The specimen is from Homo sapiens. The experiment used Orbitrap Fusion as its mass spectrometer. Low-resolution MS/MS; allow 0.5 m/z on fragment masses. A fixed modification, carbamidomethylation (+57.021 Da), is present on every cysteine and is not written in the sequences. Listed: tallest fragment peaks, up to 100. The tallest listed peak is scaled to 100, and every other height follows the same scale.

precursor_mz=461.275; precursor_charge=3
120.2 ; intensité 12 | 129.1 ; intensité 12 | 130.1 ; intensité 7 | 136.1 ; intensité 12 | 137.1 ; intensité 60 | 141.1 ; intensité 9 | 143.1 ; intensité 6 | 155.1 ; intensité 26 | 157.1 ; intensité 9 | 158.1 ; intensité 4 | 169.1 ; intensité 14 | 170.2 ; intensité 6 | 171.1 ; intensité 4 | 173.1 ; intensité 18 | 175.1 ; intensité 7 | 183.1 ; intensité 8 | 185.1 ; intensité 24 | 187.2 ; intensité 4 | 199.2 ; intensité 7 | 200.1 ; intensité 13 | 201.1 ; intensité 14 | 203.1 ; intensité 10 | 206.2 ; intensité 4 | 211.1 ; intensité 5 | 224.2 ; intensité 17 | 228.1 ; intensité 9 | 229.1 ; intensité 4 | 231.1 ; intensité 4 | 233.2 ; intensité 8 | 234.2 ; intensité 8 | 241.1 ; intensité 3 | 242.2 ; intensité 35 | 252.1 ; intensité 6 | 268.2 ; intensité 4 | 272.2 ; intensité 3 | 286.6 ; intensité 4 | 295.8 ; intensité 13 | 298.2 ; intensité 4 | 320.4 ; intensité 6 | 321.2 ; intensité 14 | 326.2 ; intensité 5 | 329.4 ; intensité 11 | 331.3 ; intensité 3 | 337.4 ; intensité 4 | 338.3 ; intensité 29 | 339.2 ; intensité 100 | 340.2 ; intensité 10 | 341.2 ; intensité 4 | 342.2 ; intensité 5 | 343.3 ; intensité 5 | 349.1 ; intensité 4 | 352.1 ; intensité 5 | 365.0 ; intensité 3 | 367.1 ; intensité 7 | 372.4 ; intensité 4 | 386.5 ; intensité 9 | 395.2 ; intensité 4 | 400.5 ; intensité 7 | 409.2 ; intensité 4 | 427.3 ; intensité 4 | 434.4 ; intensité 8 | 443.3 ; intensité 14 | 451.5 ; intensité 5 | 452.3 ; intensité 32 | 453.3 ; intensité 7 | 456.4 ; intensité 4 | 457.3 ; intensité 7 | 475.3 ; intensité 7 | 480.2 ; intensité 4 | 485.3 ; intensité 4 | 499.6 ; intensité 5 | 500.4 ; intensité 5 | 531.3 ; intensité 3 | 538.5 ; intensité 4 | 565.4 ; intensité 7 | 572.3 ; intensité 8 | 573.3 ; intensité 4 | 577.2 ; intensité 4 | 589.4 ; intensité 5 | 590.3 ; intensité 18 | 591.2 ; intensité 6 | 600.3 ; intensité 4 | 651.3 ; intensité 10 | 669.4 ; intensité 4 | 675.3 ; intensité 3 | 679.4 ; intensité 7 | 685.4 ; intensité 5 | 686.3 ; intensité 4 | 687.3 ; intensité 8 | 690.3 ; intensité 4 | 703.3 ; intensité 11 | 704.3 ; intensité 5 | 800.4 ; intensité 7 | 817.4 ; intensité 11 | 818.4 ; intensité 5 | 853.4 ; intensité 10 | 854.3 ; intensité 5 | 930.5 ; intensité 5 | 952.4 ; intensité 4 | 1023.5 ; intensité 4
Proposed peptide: SK(+8.01)K(+8.01)DDINLLPSK(+8.01)
Match probability: 0.99
Calculated monoisotopic mass: 1380.8039 Da | Explained intensity: 43% | Protein: Targeting protein for Xklp2 (TPX2, Q9ULW0)
Fragment matches: 137.1 (y1-H2O) | 155.1 (y1) | 206.2 (b2-H2O) | 224.2 (b2) | 242.2 (y2) | 295.8 (b5 2+) | 321.2 (y3-H2O) | 339.2 (y3) | 342.2 (b3-H2O) | 452.3 (y4) | 453.3 (y4 M+1) | 475.3 (b4) | 565.4 (y5) | 572.3 (b5-H2O) | 590.3 (b5) | 591.2 (b5 M+1) | 679.4 (y6) | 685.4 (b6-H2O) | 703.3 (b6) | 704.3 (b6 M+1) | 817.4 (b7) | 818.4 (b7 M+1) | 930.5 (b8)